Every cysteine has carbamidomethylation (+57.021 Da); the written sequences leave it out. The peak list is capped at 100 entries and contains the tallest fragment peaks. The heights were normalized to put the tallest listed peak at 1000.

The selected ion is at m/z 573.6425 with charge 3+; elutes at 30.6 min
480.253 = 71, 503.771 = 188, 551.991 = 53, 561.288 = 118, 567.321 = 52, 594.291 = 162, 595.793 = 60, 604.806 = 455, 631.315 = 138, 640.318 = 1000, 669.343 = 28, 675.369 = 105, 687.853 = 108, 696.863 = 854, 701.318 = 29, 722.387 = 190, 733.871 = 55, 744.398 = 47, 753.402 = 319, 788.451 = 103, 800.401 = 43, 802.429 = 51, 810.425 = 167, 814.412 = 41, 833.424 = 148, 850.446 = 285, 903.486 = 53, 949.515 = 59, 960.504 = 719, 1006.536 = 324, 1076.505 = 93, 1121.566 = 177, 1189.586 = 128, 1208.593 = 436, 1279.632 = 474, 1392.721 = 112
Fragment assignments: 640.318: y12++ | 696.863: y13++ | 1279.632: y12+ | 604.806: y11++ | 1208.593: y11+ | 1006.536: y9+ | 753.402: y14++ | 850.446: y7+ | 722.387: y6+ | 503.771: y9++ | 1121.566: y10+ | 810.425: y15++ | 594.291: y5+ | 833.424: y7-NH3+ | 631.315: y12-H2O++ | 561.288: y10++ | 1392.721: y13+ | 687.853: y13-H2O++ | 480.253: y4+ | 595.793: y11-H2O++ | 949.515: y8+ | 744.398: y14-H2O++
Top candidate: VNILASDGVQKNFEGK
Confidence in the match: 99%
Molecular formula: C75H123N21O25
Theoretical neutral mass: 1717.8999 Da
Precursor mass error: +3.4 ppm
Stretches of unproven order: F13-K16

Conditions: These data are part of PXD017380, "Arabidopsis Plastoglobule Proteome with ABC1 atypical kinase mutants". Sample: Arabidopsis thaliana. The study asks how loss of ABC1 atypical kinases changes the protein composition of chloroplast plastoglobules and thylakoids in Arabidopsis. Wild type and null mutants abc1k1, abc1k3 and abc1k6 were grown on soil, and plastoglobule and thylakoid proteins were separated on two gels (biological replicates). Each lane was cut into gel slices and analysed by label-free LC-MS/MS. Sample conditions: strain: Col-0; time: 2.5 weeks growth; medium: soil, 16 hour photoperiod. The digest was prepared with trypsin. The instrument was Q Exactive.